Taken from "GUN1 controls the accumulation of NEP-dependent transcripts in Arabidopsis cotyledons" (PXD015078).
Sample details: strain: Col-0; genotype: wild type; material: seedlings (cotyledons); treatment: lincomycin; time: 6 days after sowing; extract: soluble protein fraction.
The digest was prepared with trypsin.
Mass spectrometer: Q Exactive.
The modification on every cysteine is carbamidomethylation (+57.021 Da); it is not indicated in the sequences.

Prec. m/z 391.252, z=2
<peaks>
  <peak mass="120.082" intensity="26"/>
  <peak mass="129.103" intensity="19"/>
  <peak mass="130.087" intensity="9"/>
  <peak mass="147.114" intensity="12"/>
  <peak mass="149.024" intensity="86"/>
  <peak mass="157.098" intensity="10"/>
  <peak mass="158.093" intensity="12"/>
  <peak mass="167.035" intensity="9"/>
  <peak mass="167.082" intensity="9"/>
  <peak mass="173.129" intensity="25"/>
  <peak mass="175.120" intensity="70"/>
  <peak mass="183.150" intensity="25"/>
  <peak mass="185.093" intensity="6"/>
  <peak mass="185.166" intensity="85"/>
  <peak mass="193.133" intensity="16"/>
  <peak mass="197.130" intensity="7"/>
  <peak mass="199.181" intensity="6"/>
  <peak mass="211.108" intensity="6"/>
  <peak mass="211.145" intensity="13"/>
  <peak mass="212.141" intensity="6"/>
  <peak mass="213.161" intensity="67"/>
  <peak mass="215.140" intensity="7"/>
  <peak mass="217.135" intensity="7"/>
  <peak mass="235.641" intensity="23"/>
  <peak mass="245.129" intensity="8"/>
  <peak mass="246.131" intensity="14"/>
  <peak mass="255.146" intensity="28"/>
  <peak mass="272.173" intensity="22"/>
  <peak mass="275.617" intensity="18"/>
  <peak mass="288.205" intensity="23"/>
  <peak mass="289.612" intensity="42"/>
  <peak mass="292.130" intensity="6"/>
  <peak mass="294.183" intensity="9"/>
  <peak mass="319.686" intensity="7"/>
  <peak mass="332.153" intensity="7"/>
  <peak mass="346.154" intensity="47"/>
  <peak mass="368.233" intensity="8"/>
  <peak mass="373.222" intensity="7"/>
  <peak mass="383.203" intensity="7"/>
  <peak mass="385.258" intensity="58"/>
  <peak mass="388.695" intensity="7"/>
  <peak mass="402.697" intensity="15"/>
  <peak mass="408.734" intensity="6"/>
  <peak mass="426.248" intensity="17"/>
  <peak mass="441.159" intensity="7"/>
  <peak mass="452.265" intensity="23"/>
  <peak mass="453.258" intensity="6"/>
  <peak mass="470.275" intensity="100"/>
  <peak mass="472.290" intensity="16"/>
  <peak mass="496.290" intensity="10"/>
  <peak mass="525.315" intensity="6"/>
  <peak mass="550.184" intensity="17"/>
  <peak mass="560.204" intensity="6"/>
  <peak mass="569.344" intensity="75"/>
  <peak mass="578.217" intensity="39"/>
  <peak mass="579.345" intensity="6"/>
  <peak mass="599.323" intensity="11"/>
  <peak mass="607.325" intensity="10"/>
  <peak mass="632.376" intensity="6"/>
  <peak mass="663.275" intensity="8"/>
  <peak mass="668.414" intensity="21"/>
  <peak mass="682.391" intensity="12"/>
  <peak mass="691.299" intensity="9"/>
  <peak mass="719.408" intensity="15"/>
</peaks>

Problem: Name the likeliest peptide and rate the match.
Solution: IVVPTPR (prob. 99%)

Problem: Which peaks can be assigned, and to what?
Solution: {"158.093": "y1-NH3+", "175.120": "y1+", "185.166": "a2+", "197.130": "internal VP", "213.161": "b2+", "235.641": "y4++", "255.146": "y2-NH3+", "272.173": "y2+", "373.222": "y3+", "452.265": "y4-H2O+", "470.275": "y4+", "569.344": "y5+", "668.414": "y6+"}

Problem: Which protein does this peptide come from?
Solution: (thale cress) hypothetical protein (At3g16670, A0A384L9I5), residues 106 to 112.

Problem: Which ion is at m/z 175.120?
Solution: Ion y1+ is the peak at m/z 175.120: the last residue (R), charge 1+.